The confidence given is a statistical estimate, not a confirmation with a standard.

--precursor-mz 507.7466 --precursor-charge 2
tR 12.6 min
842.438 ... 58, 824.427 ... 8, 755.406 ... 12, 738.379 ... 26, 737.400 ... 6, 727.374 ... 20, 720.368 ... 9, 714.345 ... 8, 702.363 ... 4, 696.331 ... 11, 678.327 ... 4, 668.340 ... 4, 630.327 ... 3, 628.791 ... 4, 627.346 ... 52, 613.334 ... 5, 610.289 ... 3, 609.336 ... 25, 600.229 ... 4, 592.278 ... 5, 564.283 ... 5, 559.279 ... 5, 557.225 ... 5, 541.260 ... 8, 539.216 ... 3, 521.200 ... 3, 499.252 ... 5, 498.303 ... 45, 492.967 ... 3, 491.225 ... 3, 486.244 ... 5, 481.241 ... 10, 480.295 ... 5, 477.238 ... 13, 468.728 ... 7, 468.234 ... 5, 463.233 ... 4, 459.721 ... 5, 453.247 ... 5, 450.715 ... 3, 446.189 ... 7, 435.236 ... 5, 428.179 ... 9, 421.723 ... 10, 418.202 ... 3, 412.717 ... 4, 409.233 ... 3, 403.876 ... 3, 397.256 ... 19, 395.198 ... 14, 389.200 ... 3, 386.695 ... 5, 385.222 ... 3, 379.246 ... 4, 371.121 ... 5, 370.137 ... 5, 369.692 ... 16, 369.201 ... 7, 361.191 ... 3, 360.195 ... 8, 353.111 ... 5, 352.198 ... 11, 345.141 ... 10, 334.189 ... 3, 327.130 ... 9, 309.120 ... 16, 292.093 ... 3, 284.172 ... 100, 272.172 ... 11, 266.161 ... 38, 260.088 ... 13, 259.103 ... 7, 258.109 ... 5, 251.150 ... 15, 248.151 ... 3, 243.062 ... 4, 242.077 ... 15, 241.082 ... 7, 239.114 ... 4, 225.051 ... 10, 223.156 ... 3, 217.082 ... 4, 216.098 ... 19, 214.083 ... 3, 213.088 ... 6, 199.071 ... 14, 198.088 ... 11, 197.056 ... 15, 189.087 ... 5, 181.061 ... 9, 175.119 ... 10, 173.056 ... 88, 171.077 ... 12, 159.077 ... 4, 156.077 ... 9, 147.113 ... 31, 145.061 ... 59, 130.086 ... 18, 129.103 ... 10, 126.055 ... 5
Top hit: (carb)-ESQETLHK
Probability correct: 99%
PTMs: carbamylation on the N-terminus | Chemical formula: C41H67N13O17 | Theoretical neutral mass: 1013.4778 Da | Cleavages seen: 7 of 7 | Source protein: Integrin alpha-L (ITGAL, P20701) | Residues: 294-301 | Residues the ladder does not order: none
Annotation:
y2: 284.172
b1: 173.056
a1: 145.061
y7: 842.438
y5: 627.346
y4: 498.303
y2-H2O: 266.161
y1: 147.113
y6-NH3: 738.379
y5-H2O: 609.336
y3: 397.256
internal SQ: 216.098
y1-NH3: 130.086
y6-NH3++: 369.692
b2-H2O: 242.077
internal LH: 251.150
b2: 260.088
y6: 755.406
internal SQ-H2O: 198.088
internal TLH: 352.198
y1-H2O: 129.103
internal SQE: 345.141
y7++: 421.723
internal ETLH: 481.241
internal SQE-H2O: 327.130
y7-H2O: 824.427
y6-H2O++: 369.201
internal SQET: 446.189
y6-H2O: 737.400
b3-H2O: 370.137
internal QE: 258.109
y4-H2O: 480.295
b3-NH3: 371.121
b5-H2O: 600.229
y3-H2O: 379.246
y7-H2O++: 412.717
internal LH-CO: 223.156
internal TLH-H2O: 334.189

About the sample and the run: The biological source of the sample is Homo sapiens. Proteins were subjected to digestion with trypsin. Note that fragmentation was by HCD.